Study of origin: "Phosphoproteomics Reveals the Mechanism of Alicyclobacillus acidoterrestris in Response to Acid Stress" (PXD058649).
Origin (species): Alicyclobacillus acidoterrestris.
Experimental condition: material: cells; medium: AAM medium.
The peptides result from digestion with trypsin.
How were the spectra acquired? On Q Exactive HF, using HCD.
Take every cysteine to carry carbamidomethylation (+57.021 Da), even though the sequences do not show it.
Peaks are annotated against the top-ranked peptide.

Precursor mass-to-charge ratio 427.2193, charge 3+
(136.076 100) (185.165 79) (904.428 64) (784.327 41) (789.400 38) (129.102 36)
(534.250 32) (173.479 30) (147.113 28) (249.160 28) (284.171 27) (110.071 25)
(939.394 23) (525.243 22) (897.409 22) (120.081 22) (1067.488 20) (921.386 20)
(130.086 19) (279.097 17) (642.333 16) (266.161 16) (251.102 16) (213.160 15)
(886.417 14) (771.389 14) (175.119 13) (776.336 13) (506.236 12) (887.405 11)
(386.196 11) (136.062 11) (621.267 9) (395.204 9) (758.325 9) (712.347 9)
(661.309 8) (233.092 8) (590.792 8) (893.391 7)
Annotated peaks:
110.071 H immonium
120.081 F immonium
129.102 y1-18
130.086 y1-17
136.076 Y immonium
147.113 y1
185.165 a2
213.160 b2
251.102 int YD-28
266.161 y2-18
279.097 int YD
284.171 y2
386.196 y6-18^2+
395.204 y6^2+
506.236 int DFSR
525.243 y8-18^2+
534.250 y8^2+
590.792 y9^2+
642.333 y5
771.389 y6-18
789.400 y6
886.417 y7-18
887.405 y7-17
904.428 y7
1067.488 y8
What it could be:
#1 VLYDFSRDHK: firm
Theoretical neutral mass: 1278.6357 Da; Precursor error: +0.3 ppm; Matched intensity: 73%; Cleavages seen: 7 of 9; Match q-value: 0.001; Protein match: Large ribosomal subunit protein uL10 (rplJ, T0BYP9); Species: Alicyclobacillus acidoterrestris; Precursor neutral mass: 1278.636 Da; Residues the ladder does not order: S6-D8